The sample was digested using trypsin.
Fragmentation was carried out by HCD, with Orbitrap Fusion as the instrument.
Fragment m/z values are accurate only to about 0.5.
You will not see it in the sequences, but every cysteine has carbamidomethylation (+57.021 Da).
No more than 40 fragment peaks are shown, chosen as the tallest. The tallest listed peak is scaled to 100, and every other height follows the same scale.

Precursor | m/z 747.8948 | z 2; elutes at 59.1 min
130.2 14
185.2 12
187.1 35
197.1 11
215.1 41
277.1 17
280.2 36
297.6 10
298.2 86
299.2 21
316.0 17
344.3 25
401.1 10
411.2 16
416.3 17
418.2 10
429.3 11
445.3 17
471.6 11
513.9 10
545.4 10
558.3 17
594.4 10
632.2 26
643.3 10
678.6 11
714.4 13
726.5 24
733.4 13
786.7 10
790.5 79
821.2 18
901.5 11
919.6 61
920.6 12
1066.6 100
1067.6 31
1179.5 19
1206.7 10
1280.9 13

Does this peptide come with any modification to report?
No, nothing to report.

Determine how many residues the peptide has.
13 residues in total.

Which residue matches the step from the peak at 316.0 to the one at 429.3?
Observed difference: 113.3. Matching residue: leucine or isoleucine (L/I). Residue mass: 113.1.

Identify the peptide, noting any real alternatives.
LTTIFEGTSEIQR, probability 99%

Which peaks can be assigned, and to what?
  416.3 y3
  545.4 y4
  632.2 y5
  733.4 y6
  790.5 y7
  919.6 y8
  1066.6 y9
  1179.5 y10
  1280.9 y11
  215.1 b2
  316.0 b3
  429.3 b4
  901.5 y8-H2O
  197.1 b2-H2O
  298.2 b3-H2O
  411.2 b4-H2O
  558.3 b5-H2O
  187.1 a2
  920.6 y8 M+1
  1067.6 y9 M+1